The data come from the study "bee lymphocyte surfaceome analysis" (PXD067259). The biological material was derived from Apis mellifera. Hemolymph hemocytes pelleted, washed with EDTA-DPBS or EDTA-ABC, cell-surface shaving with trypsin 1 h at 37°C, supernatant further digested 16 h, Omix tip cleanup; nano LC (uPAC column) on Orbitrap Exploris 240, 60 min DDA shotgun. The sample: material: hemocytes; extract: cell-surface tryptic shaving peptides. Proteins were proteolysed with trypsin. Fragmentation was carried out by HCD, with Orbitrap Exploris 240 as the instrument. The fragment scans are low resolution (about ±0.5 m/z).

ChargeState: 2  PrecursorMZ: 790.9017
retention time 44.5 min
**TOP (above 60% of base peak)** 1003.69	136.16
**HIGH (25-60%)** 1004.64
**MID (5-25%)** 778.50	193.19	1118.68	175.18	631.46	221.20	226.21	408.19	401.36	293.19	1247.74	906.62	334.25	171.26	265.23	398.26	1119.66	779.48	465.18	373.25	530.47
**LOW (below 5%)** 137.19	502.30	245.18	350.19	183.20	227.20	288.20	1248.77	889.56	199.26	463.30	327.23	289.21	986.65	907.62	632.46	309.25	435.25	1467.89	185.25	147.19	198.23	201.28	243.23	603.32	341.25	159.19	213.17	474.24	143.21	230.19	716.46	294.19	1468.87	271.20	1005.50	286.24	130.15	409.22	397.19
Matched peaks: y1 +R (175.18), y2 +L (288.20), y3 +L (401.36), y4 +E (530.47), y5 +T (631.46), y6 +F (778.50), y7 +Q (906.62), y8 +P (1003.69), y9 +D (1118.68), y10 +E (1247.74), y12 +GY (1467.89), b2 +LG (171.26), b3 +Y (334.25), b4 +E (463.30), y2-NH3 (271.20), y7-NH3 (889.56), y8-NH3 (986.65), a2 (143.21), a4 (435.25), immonium Y (136.16), y5 iso1 (632.46), y6 iso1 (779.48), y7 iso1 (907.62), y8 iso1 (1004.64), y9 iso1 (1119.66), y10 iso1 (1248.77), y12 iso1 (1468.87)
Possible sequences: {"LGYEDPQFTELLR": "very strong, 99%"}
PTMs: none
Share of listed intensity explained: 69%
Backbone bonds with an ion: 12 of 12
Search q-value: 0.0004
Organism: Apis mellifera
Neutral mass: 1579.789 Da
Peptide ends: one end was not made by the enzyme